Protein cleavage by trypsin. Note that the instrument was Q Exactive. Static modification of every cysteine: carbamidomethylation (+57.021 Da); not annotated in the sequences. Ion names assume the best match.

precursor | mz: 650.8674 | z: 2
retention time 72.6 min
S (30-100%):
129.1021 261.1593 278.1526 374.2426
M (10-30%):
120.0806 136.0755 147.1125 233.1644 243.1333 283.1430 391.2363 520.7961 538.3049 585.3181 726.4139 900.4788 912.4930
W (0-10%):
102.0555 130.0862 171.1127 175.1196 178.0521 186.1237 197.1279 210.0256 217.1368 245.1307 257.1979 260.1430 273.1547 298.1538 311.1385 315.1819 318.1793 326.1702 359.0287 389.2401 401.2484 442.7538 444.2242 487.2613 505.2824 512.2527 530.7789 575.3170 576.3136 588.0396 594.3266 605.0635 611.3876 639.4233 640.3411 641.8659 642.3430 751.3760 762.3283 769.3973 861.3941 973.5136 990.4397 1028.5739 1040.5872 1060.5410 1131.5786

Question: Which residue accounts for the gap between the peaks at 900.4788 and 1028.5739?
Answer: Observed 128.0951, residue mass 128.0950, matched to lysine (K).

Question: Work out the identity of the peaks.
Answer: 102.06 = E immonium, 243.13 = y2-H2O, 273.15 = b3, 326.17 = internal PID, 389.24 = y3, 401.25 = b4, 444.22 = internal WKE, 512.25 = internal PIDW, 520.80 = b9 2+, 575.32 = y4, 576.31 = b10-H2O 2+, 585.32 = b10 2+, 611.39 = b6, 640.34 = internal PIDWK, 641.87 = p-H2O 2+, 726.41 = b7, 900.48 = y7, 912.49 = b8, 1028.57 = y8, 1040.59 = b9

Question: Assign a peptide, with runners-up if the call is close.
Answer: SGKKPIDWKEL
Confidence: secure, 99%